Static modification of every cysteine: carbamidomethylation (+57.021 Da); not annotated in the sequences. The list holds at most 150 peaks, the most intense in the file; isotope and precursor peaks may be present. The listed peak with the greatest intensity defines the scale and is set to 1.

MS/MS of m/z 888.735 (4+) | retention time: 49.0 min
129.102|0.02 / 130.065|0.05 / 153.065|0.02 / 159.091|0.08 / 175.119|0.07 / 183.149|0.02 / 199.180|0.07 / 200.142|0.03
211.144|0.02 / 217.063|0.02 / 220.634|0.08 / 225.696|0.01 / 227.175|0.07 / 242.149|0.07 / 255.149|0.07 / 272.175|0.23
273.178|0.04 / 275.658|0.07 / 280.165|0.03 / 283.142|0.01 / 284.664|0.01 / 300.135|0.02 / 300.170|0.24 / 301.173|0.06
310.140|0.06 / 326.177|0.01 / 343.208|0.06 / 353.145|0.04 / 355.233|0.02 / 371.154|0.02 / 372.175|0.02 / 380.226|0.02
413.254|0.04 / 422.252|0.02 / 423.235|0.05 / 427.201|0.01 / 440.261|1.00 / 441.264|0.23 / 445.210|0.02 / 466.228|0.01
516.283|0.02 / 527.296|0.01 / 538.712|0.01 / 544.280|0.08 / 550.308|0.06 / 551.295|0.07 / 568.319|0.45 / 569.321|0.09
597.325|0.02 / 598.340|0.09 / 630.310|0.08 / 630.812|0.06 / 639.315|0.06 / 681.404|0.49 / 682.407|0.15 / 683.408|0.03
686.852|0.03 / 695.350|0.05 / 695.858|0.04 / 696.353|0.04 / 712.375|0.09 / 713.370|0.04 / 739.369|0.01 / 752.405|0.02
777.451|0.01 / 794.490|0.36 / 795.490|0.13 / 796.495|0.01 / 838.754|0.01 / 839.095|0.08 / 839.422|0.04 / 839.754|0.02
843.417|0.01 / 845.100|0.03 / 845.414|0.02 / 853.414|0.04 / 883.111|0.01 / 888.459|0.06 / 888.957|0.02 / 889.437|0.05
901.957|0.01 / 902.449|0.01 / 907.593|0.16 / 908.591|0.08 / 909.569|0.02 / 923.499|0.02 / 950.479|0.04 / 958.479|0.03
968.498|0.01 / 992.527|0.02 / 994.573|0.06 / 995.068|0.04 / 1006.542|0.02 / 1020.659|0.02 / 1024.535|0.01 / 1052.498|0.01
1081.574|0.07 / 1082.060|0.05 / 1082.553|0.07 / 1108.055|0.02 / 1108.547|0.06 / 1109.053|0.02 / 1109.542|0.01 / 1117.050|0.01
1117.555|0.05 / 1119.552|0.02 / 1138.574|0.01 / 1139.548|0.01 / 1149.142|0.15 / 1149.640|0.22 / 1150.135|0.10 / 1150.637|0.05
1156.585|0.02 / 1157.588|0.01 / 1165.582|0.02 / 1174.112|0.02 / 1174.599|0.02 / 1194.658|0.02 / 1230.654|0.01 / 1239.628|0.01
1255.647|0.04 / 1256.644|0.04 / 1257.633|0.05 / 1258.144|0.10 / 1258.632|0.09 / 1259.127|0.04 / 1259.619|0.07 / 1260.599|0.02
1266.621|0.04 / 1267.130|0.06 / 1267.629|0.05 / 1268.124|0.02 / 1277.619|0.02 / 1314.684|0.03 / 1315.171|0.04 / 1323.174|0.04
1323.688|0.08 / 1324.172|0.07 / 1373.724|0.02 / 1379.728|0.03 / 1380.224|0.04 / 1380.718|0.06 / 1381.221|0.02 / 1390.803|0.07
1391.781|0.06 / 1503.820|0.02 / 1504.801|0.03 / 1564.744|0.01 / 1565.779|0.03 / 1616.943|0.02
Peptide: WLLNGQPLSM[Oxidation]VPPDPHHLLPDGTLLLLQPPAR
Reliability: 99%
Molecular formula: C164H259N43O43S
Calculated monoisotopic mass: 3550.9123 Da
Explained intensity: 66%
Bonds covered: 16 of 31
From protein: Roundabout homolog 4 (ROBO4, Q8WZ75)
Position in protein: 65-96
Order not shown by the fragments: W1-L2, G5-Q6, P7-M10, P12-D14, P15-L19, P20-T23, P30-A31
Peak annotations: 175.119 is y1, 343.208 is y3, 440.261 is y4, 220.634 is y4²⁺, 568.319 is y5, 284.664 is y5²⁺, 681.404 is y6, 794.490 is y7, 1020.659 is y9, 1390.803 is y13, 994.573 is y18²⁺, 1149.142 is y21²⁺, 300.170 is b2, 413.254 is b3, 527.296 is b4, 712.375 is b6, 1156.585 is b10, 1255.647 is b11, 1323.174 is b24²⁺, 1379.728 is b25²⁺, 422.252 is y4-H2O, 423.235 is y4-NH3, 551.295 is y5-NH3, 1504.801 is y28-NH3²⁺, 695.350 is b6-NH3, 992.527 is b9-NH3, 1138.574 is b10-H2O, 1139.548 is b10-NH3, 1257.633 is b23-H2O²⁺, 272.175 is a2, 183.149 is int PL-CO, 199.180 is int LL-CO, 211.144 is int PL, 227.175 is int LL, 242.149 is int LQ, 310.140 is int PPD, 355.233 is int LLQ, 371.154 is int PDGT, 372.175 is int PHH, 445.210 is int PLSM[Oxidation], 544.280 is int PLSM[Oxidation]V, 597.325 is int PDGTLL, 159.091 is imm(W), 273.178 is a2 iso1, 301.173 is b2 iso1, 441.264 is y4 iso1, 569.321 is y5 iso1, 682.407 is y6 iso1, 683.408 is y6 iso2, 696.353 is b6-NH3 iso1, 795.490 is y7 iso1, 796.495 is y7 iso2, 995.068 is y18²⁺ iso1, 1149.640 is y21²⁺ iso1, 1150.135 is y21²⁺ iso2, 1150.637 is y21²⁺ iso3, 1157.588 is b10 iso1, 1256.644 is b11 iso1, 1258.144 is b23-H2O²⁺ iso1, 1380.224 is b25²⁺ iso1, 1380.718 is b25²⁺ iso2, 1381.221 is b25²⁺ iso3

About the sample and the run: Biological source: Homo sapiens. The sample: material: urine; clinical group: healthy; extract: protein fraction (ultrafiltration retentate, digested); fraction: fraction 6; method: LC-MS/MS, Q Exactive. Fragmentation was carried out by HCD.